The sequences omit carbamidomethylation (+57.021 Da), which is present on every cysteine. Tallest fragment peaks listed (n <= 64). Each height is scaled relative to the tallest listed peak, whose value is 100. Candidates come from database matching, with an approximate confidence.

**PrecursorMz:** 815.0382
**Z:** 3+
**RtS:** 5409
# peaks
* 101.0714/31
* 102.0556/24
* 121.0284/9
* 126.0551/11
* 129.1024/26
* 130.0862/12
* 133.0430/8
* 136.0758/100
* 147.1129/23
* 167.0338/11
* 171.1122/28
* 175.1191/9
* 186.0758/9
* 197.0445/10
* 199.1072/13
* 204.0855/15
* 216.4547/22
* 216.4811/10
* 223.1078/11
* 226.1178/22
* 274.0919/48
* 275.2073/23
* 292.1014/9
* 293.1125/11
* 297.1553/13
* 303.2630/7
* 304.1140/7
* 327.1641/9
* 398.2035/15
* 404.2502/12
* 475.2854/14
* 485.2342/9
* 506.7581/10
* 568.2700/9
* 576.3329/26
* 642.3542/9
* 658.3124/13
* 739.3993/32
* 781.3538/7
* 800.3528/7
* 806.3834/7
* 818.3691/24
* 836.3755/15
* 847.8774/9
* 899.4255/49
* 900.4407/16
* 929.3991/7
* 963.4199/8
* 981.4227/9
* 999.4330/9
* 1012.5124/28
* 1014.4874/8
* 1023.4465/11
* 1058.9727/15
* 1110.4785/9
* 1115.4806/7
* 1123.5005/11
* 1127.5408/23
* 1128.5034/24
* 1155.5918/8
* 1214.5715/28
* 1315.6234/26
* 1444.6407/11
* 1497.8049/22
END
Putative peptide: TPQASTYSYETSDLCYTAEKK
Confidence in the match: secure, 99%
Molecular formula: C105H159N25O40S
Calculated mass: 2442.0897 Da
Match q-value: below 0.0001
Protein match: Microtubule-associated protein 1B (MAP1B, P46821)
Position in protein: 2051-2071
Neutral mass: 2442.093 Da
Order not fixed by the main ion series: none
What each peak is:
101.0714: imm Q
102.0556: imm E
129.1024: y1-H2O
130.0862: y1-NH3
133.0430: imm C(cam)
136.0758: imm Y
147.1129: y1
171.1122: a2
199.1072: b2
226.1178: int. PQ
275.2073: y2
293.1125: int. YE
297.1553: int. PQA
304.1140: int. TSD
327.1641: b3
398.2035: b4
404.2502: y3
475.2854: y4
485.2342: b5
506.7581: y8 2+
568.2700: b6-H2O
576.3329: y5
658.3124: y11 2+
739.3993: y6
781.3538: y20 3+
818.3691: b8-H2O
836.3755: b8
847.8774: y14 2+
899.4255: y7
929.3991: y15 2+
981.4227: b9-H2O
999.4330: b9
1012.5124: y8
1023.4465: y17 2+
1058.9727: y18 2+
1110.4785: b10-H2O
1127.5408: y9
1214.5715: y10
1315.6234: y11
1444.6407: y12

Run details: The sample was obtained from Homo sapiens. Sample details: material: brain tissue; clinical group: control. The digestion used trypsin. Peptides were fragmented with HCD and the spectra were recorded on Q Exactive HF.